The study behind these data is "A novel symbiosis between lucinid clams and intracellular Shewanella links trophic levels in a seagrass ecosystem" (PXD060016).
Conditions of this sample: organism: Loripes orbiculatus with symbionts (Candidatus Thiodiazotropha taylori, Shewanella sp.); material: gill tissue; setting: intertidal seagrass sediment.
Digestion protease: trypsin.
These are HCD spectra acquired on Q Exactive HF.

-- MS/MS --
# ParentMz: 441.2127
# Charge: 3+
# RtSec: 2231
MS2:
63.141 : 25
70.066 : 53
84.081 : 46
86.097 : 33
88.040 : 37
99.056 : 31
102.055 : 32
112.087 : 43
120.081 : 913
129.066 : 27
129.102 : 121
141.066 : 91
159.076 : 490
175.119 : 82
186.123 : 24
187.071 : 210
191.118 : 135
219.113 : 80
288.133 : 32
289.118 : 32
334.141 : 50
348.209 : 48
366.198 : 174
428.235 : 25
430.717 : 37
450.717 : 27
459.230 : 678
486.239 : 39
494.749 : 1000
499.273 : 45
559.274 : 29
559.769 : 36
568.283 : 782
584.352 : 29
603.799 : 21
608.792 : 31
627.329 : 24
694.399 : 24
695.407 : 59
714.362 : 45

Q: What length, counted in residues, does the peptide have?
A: Peptide length = 12 residues.

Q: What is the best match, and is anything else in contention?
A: DAFAGESQANRR
Match probability: 99%

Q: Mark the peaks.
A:
494.75 → y9^2
120.08 → imm. F
568.28 → y10^2
459.23 → y8^2
159.08 → a2
187.07 → b2
366.20 → y6^2
191.12 → int(AF-CO)
175.12 → y1
219.11 → int(AF)
334.14 → b3
499.27 → y4-NH3
714.36 → y6-NH3
112.09 → imm. R-NH3
486.24 → y9-NH3^2
430.72 → y7^2
88.04 → a1
559.77 → y10-NH3^2
102.06 → imm. E
559.27 → y10-H2O^2
129.07 → int(AG)
450.72 → y8-NH3^2
428.24 → y3-NH3
627.33 → y5-NH3
603.80 → y11^2

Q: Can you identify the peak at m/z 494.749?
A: m/z 494.749 represents y9^2, namely the last 9 residues (AGESQANRR), charge 2+.

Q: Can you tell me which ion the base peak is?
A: The peak at m/z 494.749 comes from y9^2, that is, the last 9 residues (AGESQANRR), charge 2+.

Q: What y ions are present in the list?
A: y1, y6, y7, y8, y9, y10 and y11.